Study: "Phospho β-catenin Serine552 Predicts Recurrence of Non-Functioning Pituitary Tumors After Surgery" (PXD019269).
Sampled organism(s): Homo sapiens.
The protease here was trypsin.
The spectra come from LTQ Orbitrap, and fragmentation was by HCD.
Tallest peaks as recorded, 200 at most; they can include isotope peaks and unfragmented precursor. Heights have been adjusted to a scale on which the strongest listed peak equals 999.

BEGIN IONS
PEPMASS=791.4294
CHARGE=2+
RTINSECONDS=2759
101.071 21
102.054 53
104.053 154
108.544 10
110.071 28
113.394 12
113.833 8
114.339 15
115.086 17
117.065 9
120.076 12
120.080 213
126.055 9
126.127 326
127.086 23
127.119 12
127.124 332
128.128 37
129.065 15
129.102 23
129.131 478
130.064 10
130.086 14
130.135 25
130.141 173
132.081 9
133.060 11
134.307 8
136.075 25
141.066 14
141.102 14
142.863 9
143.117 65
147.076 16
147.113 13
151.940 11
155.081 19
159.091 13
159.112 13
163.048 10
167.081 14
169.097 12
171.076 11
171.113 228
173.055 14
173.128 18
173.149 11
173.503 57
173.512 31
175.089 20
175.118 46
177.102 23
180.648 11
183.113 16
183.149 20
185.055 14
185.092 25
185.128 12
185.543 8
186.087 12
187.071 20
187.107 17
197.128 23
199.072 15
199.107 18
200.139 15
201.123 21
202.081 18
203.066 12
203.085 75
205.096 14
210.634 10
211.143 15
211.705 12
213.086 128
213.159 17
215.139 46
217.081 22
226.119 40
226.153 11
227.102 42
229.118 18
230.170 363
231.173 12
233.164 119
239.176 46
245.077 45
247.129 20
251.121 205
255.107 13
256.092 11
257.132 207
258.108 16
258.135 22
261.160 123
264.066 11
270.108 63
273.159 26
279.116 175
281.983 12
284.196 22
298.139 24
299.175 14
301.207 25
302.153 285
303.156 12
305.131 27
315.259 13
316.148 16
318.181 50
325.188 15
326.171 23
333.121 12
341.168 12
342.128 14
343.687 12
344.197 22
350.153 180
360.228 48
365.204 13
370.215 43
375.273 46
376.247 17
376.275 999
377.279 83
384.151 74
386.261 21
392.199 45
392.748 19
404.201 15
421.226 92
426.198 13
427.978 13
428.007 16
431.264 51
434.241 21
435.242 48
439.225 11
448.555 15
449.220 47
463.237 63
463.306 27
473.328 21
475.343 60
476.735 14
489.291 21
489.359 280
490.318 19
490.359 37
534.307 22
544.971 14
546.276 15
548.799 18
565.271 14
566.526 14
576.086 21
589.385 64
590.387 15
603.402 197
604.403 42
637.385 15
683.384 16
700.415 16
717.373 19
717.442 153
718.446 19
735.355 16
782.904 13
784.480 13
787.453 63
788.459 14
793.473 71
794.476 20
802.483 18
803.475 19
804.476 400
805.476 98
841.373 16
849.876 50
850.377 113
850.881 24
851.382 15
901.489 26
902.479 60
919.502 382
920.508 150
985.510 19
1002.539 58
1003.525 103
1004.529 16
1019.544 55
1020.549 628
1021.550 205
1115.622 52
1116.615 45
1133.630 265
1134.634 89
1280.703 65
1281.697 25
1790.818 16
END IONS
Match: VAMFLTDSNNIK[+229.1629] (confidence 99%)
Chemical formula: C67[13C]4H117N16[15N]O21S; Calculated monoisotopic mass: 1580.8435 Da; Precursor error: +0.5 ppm; Intensity explained: 71%; Backbone bonds with an ion: 10 of 11; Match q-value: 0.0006; Protein's organism: Homo sapiens; Neutral mass: 1580.844 Da; Order not fixed by the main ion series: V1-A2
Identified fragments:
imm(M) 104.053
imm(F) 120.080
reporter ion 126.127
reporter ion 127.119
reporter ion 127.124
reporter ion 128.128
reporter ion 129.131
reporter ion 130.135
reporter ion 130.141
a2 143.117
b2 171.113
int AM-CO 175.089
int DS-H2O 185.055
int LT-H2O 197.128
int TD-H2O 199.072
int SN 202.081
int DS 203.066
int AM 203.085
int LT 215.139
int TD 217.081
cleaved tag 230.170
cleaved tag isotope 231.173
int FL-CO 233.164
int MF-CO 251.121
int FL 261.160
int MF 279.116
b3 302.153
b3 isotope 303.156
int AMF 350.153
y1 376.275
y1 isotope 377.279
int MFL 392.199
a4 421.226
b4 449.220
int AMFL 463.237
y2 489.359
y2 isotope 490.359
y3 603.402
y3 isotope 604.403
y4-NH3 700.415
y4 717.442
y4 isotope 718.446
y5-NH3 787.453
y5-NH3 isotope 788.459
y5 804.476
y5 isotope 805.476
y6-H2O 901.489
y6-NH3 902.479
y6 919.502
y6 isotope 920.508
y7-H2O 1002.539
y7-NH3 1003.525
y7-NH3 isotope 1004.529
y7 1020.549
y7 isotope 1021.550
y8-H2O 1115.622
y8 1133.630
y8 isotope 1134.634
y9 1280.703
y9 isotope 1281.697